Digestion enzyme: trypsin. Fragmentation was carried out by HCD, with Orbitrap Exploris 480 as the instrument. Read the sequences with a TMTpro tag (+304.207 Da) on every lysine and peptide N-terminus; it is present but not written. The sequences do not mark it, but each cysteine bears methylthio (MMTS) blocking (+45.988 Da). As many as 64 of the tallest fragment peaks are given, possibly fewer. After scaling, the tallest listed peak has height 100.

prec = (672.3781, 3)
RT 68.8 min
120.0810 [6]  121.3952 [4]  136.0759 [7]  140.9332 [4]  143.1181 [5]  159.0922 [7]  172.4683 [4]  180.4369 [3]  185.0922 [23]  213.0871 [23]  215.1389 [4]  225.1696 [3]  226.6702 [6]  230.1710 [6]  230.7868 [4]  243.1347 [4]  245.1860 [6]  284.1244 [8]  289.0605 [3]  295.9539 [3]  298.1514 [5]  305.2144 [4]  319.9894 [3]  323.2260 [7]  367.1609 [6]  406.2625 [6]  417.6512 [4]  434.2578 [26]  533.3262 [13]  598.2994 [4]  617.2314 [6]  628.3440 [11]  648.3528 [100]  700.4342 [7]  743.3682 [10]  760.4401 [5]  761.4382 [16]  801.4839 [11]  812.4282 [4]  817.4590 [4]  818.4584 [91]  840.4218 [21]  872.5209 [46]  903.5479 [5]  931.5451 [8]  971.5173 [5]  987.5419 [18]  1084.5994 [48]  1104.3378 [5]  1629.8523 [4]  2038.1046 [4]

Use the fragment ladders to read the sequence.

The precursor is at m/z 672.3781, its charge is 3+, and its neutral mass is 2014.112 Da.

y ions read from the C-terminal end; the starting point is water plus a proton (19.018):
y2 245.1860: +226.1682 = tentatively L/I + L/I
y? 700.4342: +455.2482 = a gap (residues unknown)
y? 801.4839: +101.0497 = T
y? 872.5209: +71.0370 = A
y? 987.5419: +115.0210 = D
y? 1084.5994: +97.0575 = P
Going from the last y ion to the whole peptide (MH+): 930.52 = a gap (residues unknown)

For the b series, read from the N-terminus and start from a proton (1.007):
b1 434.2578: +433.2505 = E with the terminal +304.21
b2 533.3262: +99.0684 = V
b3 648.3528: +115.0266 = D
b4 761.4382: +113.0854 = L/I
b5 818.4584: +57.0202 = G
b6 931.5451: +113.0867 = L/I

Sequence with mass gaps: EVDLGLPDAT(455.2482 Da)(226.1682 Da). Leu and Ile weigh the same, so both are written L.

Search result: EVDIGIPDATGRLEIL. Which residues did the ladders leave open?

Gap 455.2482 -> GRLE (455.249)
Gap 226.1682 -> IL (226.168)
Calculated mass 2014.127 Da; observed 2014.112 Da.

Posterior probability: 99%
Fragment ions: 245.1860 y2, 700.4342 y6, 801.4839 y7, 872.5209 y8, 987.5419 y9, 1084.5994 y10, 434.2578 b1, 533.3262 b2, 648.3528 b3, 761.4382 b4, 818.4584 b5, 931.5451 b6, 406.2625 a1, 903.5479 a6, 185.0922 int(PD-CO), 213.0871 int(PD), 215.1389 int(LE-CO), 243.1347 int(LE), 284.1244 int(PDA), 598.2994 int(PDATGR), 305.2144 tag ion